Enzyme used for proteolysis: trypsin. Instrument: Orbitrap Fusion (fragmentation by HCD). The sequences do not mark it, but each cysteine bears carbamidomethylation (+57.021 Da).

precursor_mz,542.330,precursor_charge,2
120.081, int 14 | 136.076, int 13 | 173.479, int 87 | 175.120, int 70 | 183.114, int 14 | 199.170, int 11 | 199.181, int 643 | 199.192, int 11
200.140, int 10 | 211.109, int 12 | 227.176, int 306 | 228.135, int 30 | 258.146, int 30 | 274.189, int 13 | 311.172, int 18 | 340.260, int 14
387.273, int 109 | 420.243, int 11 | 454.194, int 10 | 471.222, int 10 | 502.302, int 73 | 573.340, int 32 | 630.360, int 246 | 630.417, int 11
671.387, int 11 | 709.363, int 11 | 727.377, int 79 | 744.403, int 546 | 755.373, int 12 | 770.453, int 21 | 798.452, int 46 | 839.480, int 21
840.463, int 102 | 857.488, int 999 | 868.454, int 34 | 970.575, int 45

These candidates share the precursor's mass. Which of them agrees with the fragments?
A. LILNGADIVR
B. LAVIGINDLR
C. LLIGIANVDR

LILNGADIVR, listed as A. Compare the matched b and y ions: 11 for A, 3 for B and 6 for C.

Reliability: 99%
Fragment annotation:
y1 175.120
a2 199.181
internal-LN-CO 200.140
b2 227.176
internal-LN 228.135
y2 274.189
b3 340.260
y3 387.273
y8-H2O++ 420.243
y4 502.302
y5 573.340
y6 630.360
y7-NH3 727.377
y7 744.403
y8-H2O 839.480
y8-NH3 840.463
y8 857.488
y9 970.575